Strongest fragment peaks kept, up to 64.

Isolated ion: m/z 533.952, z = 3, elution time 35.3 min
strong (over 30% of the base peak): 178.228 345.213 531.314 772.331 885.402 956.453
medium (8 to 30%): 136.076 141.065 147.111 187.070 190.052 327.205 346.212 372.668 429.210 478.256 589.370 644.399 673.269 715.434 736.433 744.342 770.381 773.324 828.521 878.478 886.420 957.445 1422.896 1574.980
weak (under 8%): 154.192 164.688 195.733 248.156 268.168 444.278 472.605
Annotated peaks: 345.213 -> y3, 772.331 -> b7, 531.314 -> y5, 885.402 -> b8, 956.453 -> b9, 715.434 -> y7, 644.399 -> y6, 673.269 -> b6, 136.076 -> immonium Y, 187.070 -> b2, 327.205 -> y3-H2O, 828.521 -> y8, 147.111 -> y1, 444.278 -> y4, 248.156 -> y2
ID: ADYEHGVLAISVPTK
ID confidence: very strong, 99%
PTMs: none | Elemental formula: C72H114N18O23 | Calculated monoisotopic mass: 1598.8304 Da | Bond coverage: 10 of 14 | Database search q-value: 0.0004 | Protein match: Heat shock protein 22 (HSP22, A0A096ZSN4) | Neutral mass: 1598.834 Da | Order not shown by the fragments: A1-D2, Y3-G6

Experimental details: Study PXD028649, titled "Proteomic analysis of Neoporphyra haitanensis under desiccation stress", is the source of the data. The sample derives from Pyropia haitanensis. Freeze-dried thalli lysed in SDT buffer, acetone-precipitated, trypsin-digested, desalted; peptides fractionated and analysed by nano-LC (Easy-nLC 1200, PepMap C18) MS/MS on an Orbitrap Fusion Lumos; label-free quantification. Experimental condition: material: thalli; treatment: hydrated (control). Protein cleavage by trypsin. Note that the data were acquired on Orbitrap Fusion Lumos with HCD fragmentation.